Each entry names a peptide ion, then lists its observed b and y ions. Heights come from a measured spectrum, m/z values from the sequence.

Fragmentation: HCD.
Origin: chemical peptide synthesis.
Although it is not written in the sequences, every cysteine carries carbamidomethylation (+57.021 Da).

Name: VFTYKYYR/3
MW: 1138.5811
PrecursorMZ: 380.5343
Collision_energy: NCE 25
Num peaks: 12
175.119 5 y1
247.144 7 b2
315.174 10 y4(2+)
338.182 9 y2
348.192 1 b3
396.706 23 y5(2+)
447.229 73 y6(2+)
501.246 39 y3
520.764 100 y7(2+)
629.341 38 y4
792.404 20 y5
893.452 4 y6

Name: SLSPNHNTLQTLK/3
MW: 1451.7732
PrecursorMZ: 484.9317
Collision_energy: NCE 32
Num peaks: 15
147.113 26 y1
201.123 56 b2
260.197 15 y2
288.155 8 b3
361.245 17 y3
477.772 28 y8(2+)
489.303 10 y4
534.793 22 y9(2+)
583.320 41 y10(2+)
602.387 8 y5
626.836 100 y11(2+)
703.435 12 y6
817.478 23 y7
954.537 17 y8
1068.580 7 y9

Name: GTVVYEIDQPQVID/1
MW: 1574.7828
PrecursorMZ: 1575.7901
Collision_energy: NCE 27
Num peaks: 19
258.145 2 b3
357.213 10 b4
474.256 1 y4
520.277 11 b5
571.309 100 y5
649.319 36 b6
699.367 26 y6
762.403 43 b7
814.394 7 y7
877.430 30 b8
927.478 7 y8
1005.489 90 b9
1056.521 6 y9
1102.542 7 b10
1219.584 6 y10
1230.600 14 b11
1318.652 1 y11
1329.668 44 b12
1442.753 25 b13

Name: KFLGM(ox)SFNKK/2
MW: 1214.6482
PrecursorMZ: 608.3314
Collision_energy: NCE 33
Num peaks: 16
147.113 68 y1
275.208 32 y2
276.171 32 b2
389.255 68 b3
446.276 9 b4
470.750 14 y8(2+)
536.319 14 y4
544.284 18 y9(2+)
593.312 9 b5
623.351 36 y5
680.344 9 b6
770.387 9 y6
827.412 95 b7
940.492 100 y8
1069.550 18 b9
1087.560 64 y9

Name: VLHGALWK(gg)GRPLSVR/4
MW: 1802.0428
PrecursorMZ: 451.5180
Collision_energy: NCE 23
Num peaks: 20
213.160 11 b2
296.184 2 b6(2+)
342.877 17 y8(3+)
350.219 8 b3
389.224 8 b7(2+)
392.743 100 y7(2+)
404.904 45 y9(3+)
442.598 6 y10(3+)
478.277 17 b5
485.284 9 y12(3+)
510.293 18 b8(2+)
513.812 79 y8(2+)
530.971 74 y13(3+)
568.665 22 y14(3+)
571.356 4 y5
591.361 34 b6
606.852 38 y9(2+)
663.394 4 y10(2+)
727.423 5 y12(2+)
777.441 12 b7

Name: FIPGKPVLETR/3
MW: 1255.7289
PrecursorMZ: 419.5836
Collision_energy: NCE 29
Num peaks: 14
175.119 4 y1
261.160 9 b2
276.167 13 y2
357.711 8 y6(2+)
358.213 2 b3
405.209 6 y3
421.758 8 y7(2+)
450.269 4 y8(2+)
498.795 47 y9(2+)
518.293 10 y4
617.362 4 y5
714.414 100 y6
842.509 2 y7
899.531 7 y8